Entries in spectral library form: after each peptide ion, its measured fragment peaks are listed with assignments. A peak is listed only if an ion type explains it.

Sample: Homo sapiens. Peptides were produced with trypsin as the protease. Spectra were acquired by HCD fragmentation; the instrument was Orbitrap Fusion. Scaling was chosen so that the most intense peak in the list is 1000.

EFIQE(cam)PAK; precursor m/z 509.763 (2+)
120.08 (594) (F immonium)
129.10 (1000) (y1-H2O)
130.09 (240) (y1-NH3)
147.11 (470) (y1)
200.14 (66) (y2-H2O)
201.12 (129) (y2-NH3)
218.15 (139) (y2)
249.12 (519) (a2)
259.11 (147) (b2-H2O)
277.12 (165) (b2)
315.20 (659) (y3)
372.19 (65) (b3-H2O)
428.21 (64) (IQE(cam) internal)
483.26 (123) (y4-H2O)
501.27 (171) (y4)
611.32 (110) (y5-H2O)
612.30 (412) (y5-NH3)
629.33 (384) (y5)
742.41 (385) (y6)
Assignment confidence: fairly high